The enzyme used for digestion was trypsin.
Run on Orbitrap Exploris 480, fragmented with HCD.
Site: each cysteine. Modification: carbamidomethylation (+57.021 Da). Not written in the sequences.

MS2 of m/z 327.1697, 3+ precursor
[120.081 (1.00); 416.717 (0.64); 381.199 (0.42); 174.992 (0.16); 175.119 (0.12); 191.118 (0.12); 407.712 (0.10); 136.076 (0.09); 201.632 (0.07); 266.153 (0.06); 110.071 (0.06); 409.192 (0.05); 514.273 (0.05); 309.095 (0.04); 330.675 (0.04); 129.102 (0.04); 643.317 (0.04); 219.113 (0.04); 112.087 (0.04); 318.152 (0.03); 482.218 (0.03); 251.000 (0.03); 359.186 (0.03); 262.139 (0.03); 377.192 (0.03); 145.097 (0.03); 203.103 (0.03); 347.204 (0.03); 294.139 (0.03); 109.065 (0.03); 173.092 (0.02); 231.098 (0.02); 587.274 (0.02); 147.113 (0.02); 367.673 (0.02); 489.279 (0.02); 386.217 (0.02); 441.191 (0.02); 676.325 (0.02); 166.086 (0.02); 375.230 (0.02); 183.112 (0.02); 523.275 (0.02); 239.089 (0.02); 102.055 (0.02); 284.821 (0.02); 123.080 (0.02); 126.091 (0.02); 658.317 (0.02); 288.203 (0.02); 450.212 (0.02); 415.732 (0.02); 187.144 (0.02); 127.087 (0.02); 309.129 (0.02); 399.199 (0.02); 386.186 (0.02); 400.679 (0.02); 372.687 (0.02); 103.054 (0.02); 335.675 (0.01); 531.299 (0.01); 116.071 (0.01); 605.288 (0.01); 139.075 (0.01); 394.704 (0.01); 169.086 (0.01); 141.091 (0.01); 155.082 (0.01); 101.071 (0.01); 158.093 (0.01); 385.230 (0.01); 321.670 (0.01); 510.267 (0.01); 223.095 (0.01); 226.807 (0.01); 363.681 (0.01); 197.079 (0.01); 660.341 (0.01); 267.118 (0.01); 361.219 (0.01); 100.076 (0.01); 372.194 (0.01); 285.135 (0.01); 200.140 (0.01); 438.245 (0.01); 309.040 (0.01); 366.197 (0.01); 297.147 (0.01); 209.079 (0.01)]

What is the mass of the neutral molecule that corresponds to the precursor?
978.487 Da; that is (m/z − 1.00728) times 3.

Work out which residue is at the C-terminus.
R, that is, arginine.

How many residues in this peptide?
Peptide length = 8 residues.

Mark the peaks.
175.119 [y1] | 201.632 [y3++] | 531.299 [y4] | 266.153 [y4++] | 660.341 [y5] | 330.675 [y5++] | 381.199 [y6++] | 416.717 [y7++] | 219.113 [b2] | 158.093 [y1-NH3] | 385.230 [y3-NH3] | 514.273 [y4-NH3] | 643.317 [y5-NH3] | 321.670 [y5-H2O++] | 372.194 [y6-H2O++] | 372.687 [y6-NH3++] | 407.712 [y7-H2O++] | 191.118 [a2] | 145.097 [int AT-CO] | 155.082 [int AT-H2O] | 173.092 [int AT] | 203.103 [int TE-CO] | 231.098 [int TE] | 102.055 [immonium E] | 112.087 [immonium R-NH3] | 120.081 [immonium F]

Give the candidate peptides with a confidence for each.
FATEEARR, near certain